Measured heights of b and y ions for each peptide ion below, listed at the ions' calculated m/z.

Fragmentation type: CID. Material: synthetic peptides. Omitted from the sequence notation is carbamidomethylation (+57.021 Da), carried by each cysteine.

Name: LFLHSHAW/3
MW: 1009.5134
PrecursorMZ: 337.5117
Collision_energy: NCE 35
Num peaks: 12
205.10 10 y1
256.15 4 b4(2+)
261.16 9 b2
276.13 6 y2
319.15 10 y5(2+)
368.20 6 b6(2+)
375.69 61 y6(2+)
403.72 12 b7(2+)
413.19 10 y3
449.22 100 y7(2+)
500.23 4 y4
637.28 2 y5

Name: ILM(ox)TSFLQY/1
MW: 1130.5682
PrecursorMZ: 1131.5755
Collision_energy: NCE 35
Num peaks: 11
374.21 2 b3
475.26 4 b4
562.29 5 b5
570.29 2 y4
657.32 8 y5
709.36 24 b6
758.37 18 y6
822.44 60 b7
905.41 10 y7
950.50 100 b8
1018.49 2 y8

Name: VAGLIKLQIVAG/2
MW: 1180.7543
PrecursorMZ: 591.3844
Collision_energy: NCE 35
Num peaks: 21
228.13 1 b3
246.14 3 y3
341.22 6 b4
359.23 4 y4
412.27 2 b8(2+)
454.30 19 b5
468.82 26 b9(2+)
477.82 1 y9(2+)
487.29 2 y5
506.33 3 y10(2+)
518.35 93 b10(2+)
541.85 2 y11(2+)
553.87 100 b11(2+)
582.40 14 b6
695.48 5 b7
728.47 9 y7
823.54 10 b8
841.55 11 y8
936.62 25 b9
1011.66 4 y10
1035.69 11 b10

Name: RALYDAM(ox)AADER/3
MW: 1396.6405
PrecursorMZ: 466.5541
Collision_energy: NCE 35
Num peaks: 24
175.12 1 y1
228.15 1 b2
245.62 3 y4(2+)
281.14 8 y5(2+)
304.16 9 y2
310.16 1 b5(2+)
341.23 3 b3
345.68 7 b6(2+)
354.65 40 y6(2+)
390.17 14 y7(2+)
419.19 100 y3
447.68 5 y8(2+)
454.72 37 b8(2+)
490.23 54 y4
504.29 7 b4
529.22 3 y9(2+)
547.75 6 b10(2+)
561.26 47 y5
612.27 3 b11(2+)
619.32 13 b5
621.28 2 y11(2+)
690.36 24 b6
708.30 7 y6
837.39 7 b7

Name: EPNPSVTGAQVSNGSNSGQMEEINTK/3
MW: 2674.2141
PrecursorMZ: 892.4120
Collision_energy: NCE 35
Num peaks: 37
362.20 52 y3
475.29 37 y4
496.74 11 y8(2+)
525.23 4 b5
568.77 4 y10(2+)
604.33 48 y5
624.30 44 b6
625.79 19 y11(2+)
669.30 11 y12(2+)
697.81 44 y13(2+)
725.35 19 b7
733.37 70 y6
754.84 22 y14(2+)
782.37 11 b8
798.35 48 y15(2+)
847.89 100 y16(2+)
853.41 63 b9
864.41 67 y7
911.92 19 y17(2+)
947.43 56 y18(2+)
975.94 11 y19(2+)
981.46 26 b10
992.47 26 y8
1026.47 85 y20(2+)
1049.49 52 y9
1080.53 85 b11
1119.52 15 y22(2+)
1136.53 41 y10
1167.56 56 b12
1250.57 19 y11
1273.59 4 y25(2+)
1281.61 15 b13
1338.63 7 b14
1394.62 19 y13
1425.66 26 b15
1508.66 7 y14
1595.70 15 y15

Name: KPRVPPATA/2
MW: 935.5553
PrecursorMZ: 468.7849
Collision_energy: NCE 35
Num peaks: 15
191.10 11 y2
226.15 2 b2
338.22 4 b6(2+)
359.19 7 y4
373.74 15 b7(2+)
382.26 1 b3
404.74 10 y8(2+)
424.26 100 b8(2+)
456.25 15 y5
481.32 9 b4
555.31 3 y6
578.38 4 b5
711.41 5 y7
746.47 21 b7
808.47 15 y8